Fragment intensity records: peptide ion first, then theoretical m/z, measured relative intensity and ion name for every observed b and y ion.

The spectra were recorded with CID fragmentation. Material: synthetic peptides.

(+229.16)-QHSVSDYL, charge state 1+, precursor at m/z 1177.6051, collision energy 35
```text
883.447;1000 <b6>
1046.510;380 <b7>
681.388;180 <b4>
582.320;140 <b3>
820.384;130 <y7>
495.288;110 <b2>
768.420;70 <b5>
358.229;40 <b1>
```

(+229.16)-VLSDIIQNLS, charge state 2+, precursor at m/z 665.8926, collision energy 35
```text
870.550;1000 <b6>
644.382;429 <b4>
757.466;429 <b5>
998.608;429 <b7>
461.235;286 <y4>
574.320;286 <y5>
1112.651;286 <b8>
```

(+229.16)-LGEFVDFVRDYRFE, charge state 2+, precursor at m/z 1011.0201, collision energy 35
```text
890.482;1000 <b6>
1407.747;1000 <b10>
614.293;890 <y4>
1131.558;510 <y8>
937.494;490 <b13²⁺>
863.959;290 <b12²⁺>
984.490;160 <y7>
529.318;110 <b3>
729.320;100 <y5>
1292.720;100 <b9>
775.455;90 <b5>
676.387;80 <b4>
839.897;70 <y13²⁺>
704.377;50 <b10²⁺>
746.865;50 <y11²⁺>
1037.551;50 <b7>
1136.619;50 <b8>
343.254;40 <b1>
811.386;40 <y12²⁺>
1246.585;40 <y9>
1678.786;40 <y13>
400.276;30 <b2>
451.230;30 <y3>
623.796;30 <y9²⁺>
785.909;30 <b11²⁺>
885.421;30 <y6>
1492.722;30 <y11>
1570.810;30 <b11>
566.283;20 <y8²⁺>
646.864;20 <b9²⁺>
673.330;20 <y10²⁺>
1345.654;10 <y10>
```

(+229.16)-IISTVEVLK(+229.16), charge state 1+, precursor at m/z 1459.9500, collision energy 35
```text
971.597;1000 <b7>
872.529;960 <b6>
1084.682;650 <b8>
1004.619;260 <y7>
1117.703;230 <y8>
743.486;220 <b5>
644.418;160 <b4>
588.428;150 <y3>
717.471;150 <y4>
489.360;100 <y2>
917.587;90 <y6>
816.539;80 <y5>
456.338;70 <b2>
543.370;70 <b3>
```

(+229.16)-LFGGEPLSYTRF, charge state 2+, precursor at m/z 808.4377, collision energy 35
```text
733.408;1000 <b5>
883.467;920 <y7>
1273.621;630 <y11>
725.898;520 <b11²⁺>
1126.553;470 <y10>
343.254;310 <b1>
786.414;250 <y6>
943.545;230 <b7>
490.323;190 <b2>
604.366;180 <b4>
1012.510;170 <y8>
1030.577;140 <b8>
547.344;100 <b3>
673.330;90 <y5>
1069.531;90 <y9>
1193.640;60 <b9>
586.298;50 <y4>
830.461;50 <b6>
1294.688;50 <b10>
423.235;30 <y3>
322.187;20 <y2>
506.759;20 <y8²⁺>
393.711;10 <y6²⁺>
```

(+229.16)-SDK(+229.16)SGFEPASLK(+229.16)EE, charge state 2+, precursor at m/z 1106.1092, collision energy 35
```text
890.498;1000 <y12²⁺>
1002.567;690 <y7>
1032.583;600 <b13²⁺>
1209.652;460 <b7>
968.061;430 <b12²⁺>
834.477;130 <y5>
1080.609;130 <b6>
634.361;120 <y3>
432.229;100 <b2>
789.487;100 <b3>
1377.741;80 <b9>
1422.731;80 <y11>
1779.989;80 <y12>
1131.609;70 <y8>
1335.699;70 <y10>
747.445;60 <y4>
876.519;60 <b4>
933.541;60 <b5>
1577.858;60 <b11>
948.012;40 <y13²⁺>
1278.678;40 <y9>
905.514;30 <y6>
1464.773;30 <b10>
689.374;20 <b9²⁺>
1306.704;20 <b8>
```

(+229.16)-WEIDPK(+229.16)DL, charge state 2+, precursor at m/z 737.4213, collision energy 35
```text
701.440;1000 <y4>
773.403;960 <b4>
671.874;590 <b7²⁺>
545.292;110 <b2>
658.376;100 <b3>
614.361;80 <b6²⁺>
816.466;60 <y5>
929.551;60 <y6>
1058.593;50 <y7>
416.250;40 <b1>
604.387;10 <y3>
```

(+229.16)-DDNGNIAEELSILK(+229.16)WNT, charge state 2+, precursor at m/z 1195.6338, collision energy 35
```text
986.044;1000 <b14²⁺>
1136.105;740 <b16²⁺>
1079.083;350 <b15²⁺>
1058.495;310 <b8>
890.530;280 <y5>
858.415;270 <b6>
745.331;250 <b5>
1090.646;240 <y7>
1532.852;230 <y11>
460.224;200 <b2>
1300.622;200 <b10>
777.446;190 <y4>
929.453;190 <b7>
1332.772;160 <y9>
1613.822;140 <b13>
1461.815;130 <y10>
1003.614;110 <y6>
1387.654;110 <b11>
1931.044;110 <y15>
1500.738;100 <b12>
1203.730;70 <y8>
574.267;50 <b3>
1645.936;40 <y12>
1817.001;40 <y14>
345.197;30 <b1>
631.289;30 <b4>
1759.979;20 <y13>
```

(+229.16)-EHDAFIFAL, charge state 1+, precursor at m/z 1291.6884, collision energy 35
```text
942.488;1000 <b6>
1160.594;970 <b8>
1089.557;800 <b7>
829.404;780 <b5>
611.299;440 <b3>
682.336;250 <b4>
933.483;80 <y8>
496.272;40 <b2>
```

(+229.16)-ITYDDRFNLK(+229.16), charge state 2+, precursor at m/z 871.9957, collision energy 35
```text
722.392;1000 <b4>
1021.599;917 <y6>
906.572;906 <y5>
837.419;823 <b5>
376.276;406 <y1>
511.303;323 <y6²⁺>
1400.737;260 <y9>
453.790;250 <y5²⁺>
750.471;177 <y4>
489.360;167 <y2>
1367.716;156 <b9>
343.254;146 <b1>
684.361;104 <b9²⁺>
700.872;104 <y9²⁺>
1299.689;94 <y8>
603.403;83 <y3>
444.302;73 <b2>
607.365;73 <b3>
1136.626;73 <y7>
993.520;62 <b6>
1254.632;62 <b8>
650.348;52 <y8²⁺>
627.819;42 <b8²⁺>
1140.589;31 <b7>
568.817;21 <y7²⁺>
570.798;21 <b7²⁺>
497.264;10 <b6²⁺>
```

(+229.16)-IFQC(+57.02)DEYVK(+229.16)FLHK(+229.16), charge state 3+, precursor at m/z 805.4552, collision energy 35
```text
773.487;1000 <y4>
1036.556;923 <y12²⁺>
761.463;846 <y8²⁺>
1130.745;756 <y5>
951.515;526 <b11²⁺>
376.276;436 <y1>
894.973;423 <b10²⁺>
1020.045;385 <b12²⁺>
513.335;372 <y2>
893.439;359 <b5>
821.439;321 <b9²⁺>
696.942;282 <y7²⁺>
1022.481;179 <b6>
626.419;167 <y3>
778.412;167 <b4>
343.254;141 <b1>
565.876;141 <y5²⁺>
618.381;115 <b3>
490.323;103 <b2>
963.021;103 <y11²⁺>
615.410;90 <y6²⁺>
898.992;90 <y10²⁺>
1284.613;90 <b8>
818.977;64 <y9²⁺>
1185.545;64 <b7>
313.713;38 <y3²⁺>
1229.813;13 <y6>
1392.877;13 <y7>
```

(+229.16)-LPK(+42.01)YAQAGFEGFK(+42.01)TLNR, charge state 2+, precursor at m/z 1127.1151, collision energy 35
```text
955.992;1000 <y16²⁺>
877.489;620 <y7>
1210.621;440 <y10>
343.254;410 <b1>
972.572;380 <b6>
773.476;340 <b4>
1281.659;340 <y11>
1910.976;290 <y16>
1480.754;280 <y13>
610.413;270 <b3>
1043.609;250 <b7>
1409.717;240 <y12>
503.294;220 <y4>
844.513;220 <b5>
1376.741;210 <b10>
1006.532;190 <y8>
673.399;150 <y5>
1643.818;150 <y14>
1100.630;140 <b8>
1247.699;110 <b9>
1153.600;90 <y9>
1580.831;60 <b12>
820.468;40 <y6>
822.412;40 <y14²⁺>
402.246;30 <y3>
926.496;30 <b14²⁺>
1750.937;30 <b13>
641.333;20 <y11²⁺>
907.465;20 <y15²⁺>
1433.763;20 <b11>
440.307;10 <b2>
605.814;10 <y10²⁺>
717.385;10 <b11²⁺>
740.881;10 <y13²⁺>
790.919;10 <b12²⁺>
```